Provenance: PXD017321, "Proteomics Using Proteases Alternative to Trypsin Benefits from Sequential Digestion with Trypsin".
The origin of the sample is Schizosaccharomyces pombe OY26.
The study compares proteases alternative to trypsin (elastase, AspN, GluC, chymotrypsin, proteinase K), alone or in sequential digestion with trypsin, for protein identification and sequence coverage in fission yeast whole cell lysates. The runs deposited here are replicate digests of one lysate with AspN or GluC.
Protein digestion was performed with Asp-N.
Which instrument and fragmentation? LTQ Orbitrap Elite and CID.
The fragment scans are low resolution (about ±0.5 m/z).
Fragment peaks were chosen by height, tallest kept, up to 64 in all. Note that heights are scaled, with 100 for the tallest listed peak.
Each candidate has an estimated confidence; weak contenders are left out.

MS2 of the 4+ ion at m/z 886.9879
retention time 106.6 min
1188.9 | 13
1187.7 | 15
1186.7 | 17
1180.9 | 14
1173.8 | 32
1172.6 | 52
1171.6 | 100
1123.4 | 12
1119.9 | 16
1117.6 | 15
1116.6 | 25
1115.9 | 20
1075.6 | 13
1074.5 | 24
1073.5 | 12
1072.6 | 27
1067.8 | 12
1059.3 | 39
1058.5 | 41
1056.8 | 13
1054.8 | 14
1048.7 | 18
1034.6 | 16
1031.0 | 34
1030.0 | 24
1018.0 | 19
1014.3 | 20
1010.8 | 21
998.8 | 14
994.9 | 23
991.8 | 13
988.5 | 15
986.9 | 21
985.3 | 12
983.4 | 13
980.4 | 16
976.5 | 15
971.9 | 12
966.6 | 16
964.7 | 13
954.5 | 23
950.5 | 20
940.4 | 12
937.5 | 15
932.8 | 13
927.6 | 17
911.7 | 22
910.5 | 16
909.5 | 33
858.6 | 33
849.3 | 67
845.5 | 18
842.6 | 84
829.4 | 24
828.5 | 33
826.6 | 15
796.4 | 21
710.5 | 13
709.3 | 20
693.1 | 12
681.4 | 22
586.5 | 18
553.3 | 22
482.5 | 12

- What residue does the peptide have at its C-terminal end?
  Proline (P).

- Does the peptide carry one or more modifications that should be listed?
  Yes, namely acetylation on the N-terminus.

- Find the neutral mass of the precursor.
  Neutral mass = 4 × (m/z − 1.00728) = 3543.922 Da.

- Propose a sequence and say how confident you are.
  (ac)-AAARPTVSIYNKDGSVSSETLALPFVFKAPIRP
Confidence in the match: almost certain
Lower-ranked matches: n/a

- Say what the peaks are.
  553.3 is y5, 681.4 is y6 +K, 828.5 is y7 +F, 927.6 is y8 +V, 1074.5 is y9 +F, 1171.6 is y10 +P, 937.5 is y17^2+, 1058.5 is y20^2+ +GSV, 709.3 is b7, 796.4 is b8 +S, 909.5 is b9 +I, 1072.6 is b10 +Y, 988.5 is b19^2+, 1030.0 is y19^2+ or b20-H2O^2+, 1073.5 is b10 isotope, 1075.6 is y9 isotope, 1172.6 is y10 isotope